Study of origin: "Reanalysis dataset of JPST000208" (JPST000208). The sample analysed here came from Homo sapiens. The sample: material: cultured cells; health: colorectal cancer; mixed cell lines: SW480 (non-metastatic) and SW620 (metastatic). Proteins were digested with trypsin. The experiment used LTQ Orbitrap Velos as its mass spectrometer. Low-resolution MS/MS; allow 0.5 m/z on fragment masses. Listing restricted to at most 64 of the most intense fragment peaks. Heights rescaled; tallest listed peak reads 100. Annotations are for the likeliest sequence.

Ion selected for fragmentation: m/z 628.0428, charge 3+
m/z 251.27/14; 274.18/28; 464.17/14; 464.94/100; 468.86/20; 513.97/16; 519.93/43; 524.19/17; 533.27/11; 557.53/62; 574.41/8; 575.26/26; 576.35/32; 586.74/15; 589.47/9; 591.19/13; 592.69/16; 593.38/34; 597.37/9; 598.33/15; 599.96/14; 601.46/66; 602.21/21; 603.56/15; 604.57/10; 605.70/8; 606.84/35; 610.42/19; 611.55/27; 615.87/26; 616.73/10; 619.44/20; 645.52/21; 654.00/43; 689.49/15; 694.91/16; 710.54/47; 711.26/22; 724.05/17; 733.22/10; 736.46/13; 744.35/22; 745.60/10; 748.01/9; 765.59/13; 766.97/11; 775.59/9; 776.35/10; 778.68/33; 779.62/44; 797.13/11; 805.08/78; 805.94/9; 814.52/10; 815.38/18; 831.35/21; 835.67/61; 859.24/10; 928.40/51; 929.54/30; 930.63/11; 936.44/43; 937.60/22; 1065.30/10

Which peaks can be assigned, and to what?
y2 (274.18); y8(2+) (464.94); y13(3+) (519.93); y9(2+) (533.27); y14(3+) (557.53); b5 (576.35); y10(2+) (597.37); b11-18(2+) (610.42); b11(2+) (619.44); y11(2+) (654.00); b6 (689.49); y12(2+) (710.54); y6 (744.35); y13(2+) (778.68); b14(2+) (805.08); y7 (831.35); y14(2+) (835.67); y8 (928.40); y8 iso1 (929.54)

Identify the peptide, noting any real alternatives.
VLLHLLKHPSVNQEVR
Match probability: 99%

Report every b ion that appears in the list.
b5, b6, b11 and b14.

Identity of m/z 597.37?
m/z 597.37: y10(2+), the last 10 residues (KHPSVNQEVR), charge 2+.

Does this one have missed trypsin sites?
Cleavage did not occur after K7; the total is 1.

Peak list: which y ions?
y2, y6, y7, y8, y9, y10, y11, y12, y13 and y14.